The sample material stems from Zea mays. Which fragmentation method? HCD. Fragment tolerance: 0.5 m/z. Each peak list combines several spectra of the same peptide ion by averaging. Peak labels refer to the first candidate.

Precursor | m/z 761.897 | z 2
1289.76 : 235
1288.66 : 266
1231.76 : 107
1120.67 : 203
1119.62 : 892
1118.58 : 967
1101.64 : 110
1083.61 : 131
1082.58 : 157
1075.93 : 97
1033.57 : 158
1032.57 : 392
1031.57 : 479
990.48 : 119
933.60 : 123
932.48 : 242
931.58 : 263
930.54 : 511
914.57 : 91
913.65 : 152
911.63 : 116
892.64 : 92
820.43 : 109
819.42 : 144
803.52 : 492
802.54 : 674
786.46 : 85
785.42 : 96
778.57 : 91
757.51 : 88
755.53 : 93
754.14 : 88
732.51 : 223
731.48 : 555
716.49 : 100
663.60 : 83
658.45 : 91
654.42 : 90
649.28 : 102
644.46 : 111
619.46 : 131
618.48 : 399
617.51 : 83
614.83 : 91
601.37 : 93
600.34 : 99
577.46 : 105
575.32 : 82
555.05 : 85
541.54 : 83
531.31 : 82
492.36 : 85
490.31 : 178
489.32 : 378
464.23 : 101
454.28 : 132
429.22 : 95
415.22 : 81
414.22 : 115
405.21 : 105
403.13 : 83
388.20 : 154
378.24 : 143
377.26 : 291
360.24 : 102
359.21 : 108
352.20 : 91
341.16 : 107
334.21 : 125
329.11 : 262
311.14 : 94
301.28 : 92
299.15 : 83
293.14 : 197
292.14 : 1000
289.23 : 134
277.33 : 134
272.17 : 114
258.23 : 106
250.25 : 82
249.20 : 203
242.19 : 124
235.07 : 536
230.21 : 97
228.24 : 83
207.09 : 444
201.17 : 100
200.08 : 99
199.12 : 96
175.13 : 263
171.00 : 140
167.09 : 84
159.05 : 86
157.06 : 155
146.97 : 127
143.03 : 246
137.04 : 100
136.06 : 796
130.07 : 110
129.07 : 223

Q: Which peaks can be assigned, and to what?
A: y1 at 175.13, y2 at 289.23, y3 at 388.20, y4 at 489.32, y5 at 618.48, y6 at 731.48, y7 at 802.54, y8 at 930.54, y9 at 1031.57, y10 at 1118.58, y11 at 1231.76, y12 at 1288.66, b2 at 235.07, b3 at 292.14, b4 at 405.21, b5 at 492.36, y2-NH3 at 272.17, y5-H2O at 600.34, y7-NH3 at 785.42, b6-H2O at 575.32, a2 at 207.09, a4 at 377.26, a5 at 464.23, y5 iso1 at 619.46, y6 iso1 at 732.51, y8 iso1 at 931.58, y9 iso1 at 1032.57, y12 iso1 at 1289.76

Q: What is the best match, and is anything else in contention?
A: YAGLSTQALETVNR (prob. 99%)